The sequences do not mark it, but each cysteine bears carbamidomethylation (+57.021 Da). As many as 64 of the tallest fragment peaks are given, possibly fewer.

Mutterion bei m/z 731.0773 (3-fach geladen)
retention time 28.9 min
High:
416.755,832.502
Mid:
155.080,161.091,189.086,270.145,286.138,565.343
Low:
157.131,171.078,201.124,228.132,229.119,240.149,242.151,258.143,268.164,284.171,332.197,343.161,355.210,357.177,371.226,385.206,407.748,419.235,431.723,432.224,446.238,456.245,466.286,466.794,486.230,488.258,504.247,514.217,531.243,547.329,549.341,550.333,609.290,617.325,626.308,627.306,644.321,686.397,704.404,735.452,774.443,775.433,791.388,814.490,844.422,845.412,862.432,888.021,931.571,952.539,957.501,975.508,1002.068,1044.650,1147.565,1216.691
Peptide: TSVENIFAIGDIVPGLPLAHK
Posterior probability: 0.99
Molecular formula: C101H163N25O29
Theoretical neutral mass: 2190.2049 Da
Error: +2.4 ppm
Matched intensity: 87%
Bond coverage: 15 of 20
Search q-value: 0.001
Observed mass: 2190.210 Da
Residues whose order the peaks leave open: T1-S2, G10-D11, G15-L16, P17-L18, H20-K21
What each peak is: 155.080 is int. PG; 161.091 is a2; 171.078 is b2-H2O; 189.086 is b2; 201.124 is int. VE-CO; 228.132 is int. NI; 229.119 is int. VE; 242.151 is int. AIG; 268.164 is int. PGL; 270.145 is b3-H2O; 284.171 is y2; 286.138 is int. IGD; 332.197 is int. IFA; 343.161 is int. VEN; 355.210 is y3; 357.177 is int. ENI; 385.206 is int. GDIV; 416.755 is y8++; 446.238 is int. NIFA; 456.245 is int. VENI; 466.286 is y9++; 504.247 is int. ENIF; 514.217 is b5-NH3; 531.243 is b5; 549.341 is int. PGLPLA; 565.343 is y5; 626.308 is b6-H2O; 627.306 is b6-NH3; 644.321 is b6; 735.452 is y7; 774.443 is y15++; 791.388 is b7; 832.502 is y8; 844.422 is b8-H2O; 845.412 is b8-NH3; 862.432 is b8; 888.021 is y17++; 931.571 is y9; 952.539 is y18++; 957.501 is b9-H2O; 975.508 is b9; 1002.068 is y19++; 1044.650 is y10; 1147.565 is b11; 1216.691 is y12

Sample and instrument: Digestion was done with trypsin.